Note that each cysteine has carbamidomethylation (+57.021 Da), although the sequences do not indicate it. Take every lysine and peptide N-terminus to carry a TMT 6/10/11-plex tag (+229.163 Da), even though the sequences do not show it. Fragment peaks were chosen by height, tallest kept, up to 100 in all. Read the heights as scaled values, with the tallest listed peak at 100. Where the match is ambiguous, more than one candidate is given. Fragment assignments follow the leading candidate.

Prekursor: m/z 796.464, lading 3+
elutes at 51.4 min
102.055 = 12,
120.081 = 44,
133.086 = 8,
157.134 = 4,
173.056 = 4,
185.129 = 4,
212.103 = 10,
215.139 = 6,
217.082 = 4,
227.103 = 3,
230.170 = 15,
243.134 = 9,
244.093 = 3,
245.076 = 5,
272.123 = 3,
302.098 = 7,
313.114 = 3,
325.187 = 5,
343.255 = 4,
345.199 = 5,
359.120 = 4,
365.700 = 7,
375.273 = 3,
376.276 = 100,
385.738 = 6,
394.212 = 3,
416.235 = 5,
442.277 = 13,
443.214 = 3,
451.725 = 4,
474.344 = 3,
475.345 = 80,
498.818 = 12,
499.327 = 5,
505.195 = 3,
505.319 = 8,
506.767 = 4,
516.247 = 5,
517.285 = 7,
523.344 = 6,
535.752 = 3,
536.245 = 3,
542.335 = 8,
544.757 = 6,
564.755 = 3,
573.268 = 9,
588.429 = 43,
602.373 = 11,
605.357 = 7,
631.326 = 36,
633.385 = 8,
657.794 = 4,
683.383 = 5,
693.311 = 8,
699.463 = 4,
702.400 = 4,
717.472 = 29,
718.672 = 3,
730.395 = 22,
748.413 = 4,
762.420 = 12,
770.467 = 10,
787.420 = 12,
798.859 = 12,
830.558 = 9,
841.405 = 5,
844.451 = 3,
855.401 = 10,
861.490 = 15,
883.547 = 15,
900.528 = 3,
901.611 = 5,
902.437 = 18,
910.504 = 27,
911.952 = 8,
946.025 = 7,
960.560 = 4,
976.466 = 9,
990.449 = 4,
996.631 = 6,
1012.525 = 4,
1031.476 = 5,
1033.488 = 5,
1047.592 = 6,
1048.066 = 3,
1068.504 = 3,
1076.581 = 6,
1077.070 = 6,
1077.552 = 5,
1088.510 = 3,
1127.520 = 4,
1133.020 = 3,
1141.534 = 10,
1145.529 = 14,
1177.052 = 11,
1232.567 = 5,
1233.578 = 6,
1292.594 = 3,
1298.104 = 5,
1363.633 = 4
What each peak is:
376.276	y1
505.319	y2
633.385	y3
762.420	y4
861.490	y5
960.560	y6
1047.592	y7
602.373	b4
770.467	b6
883.547	b7
996.631	b8
102.055	imm E
230.170	whole tag
What it could be:
1. STIAPALISSGLSVVEQEK: 99%
Modifications: only the fixed ones | Chemical formula: C100[13C]8H185N23[15N]2O34 | Matched intensity: 23% | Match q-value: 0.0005 | From protein: Gamma-enolase (Eno2, P07323) | Protein's organism: Rattus norvegicus | Residues the ladder does not order: S1-A4, P5-A6, S9-L12

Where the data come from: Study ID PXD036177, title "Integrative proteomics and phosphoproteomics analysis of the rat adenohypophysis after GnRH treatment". The sample analysed here came from Rattus norvegicus. Experimental condition: material: adenohypophysis; multiplexed conditions: negative control and GnRH (gonadorelin) treated. Digest: trypsin. Instrument: Q Exactive HF (fragmentation by HCD).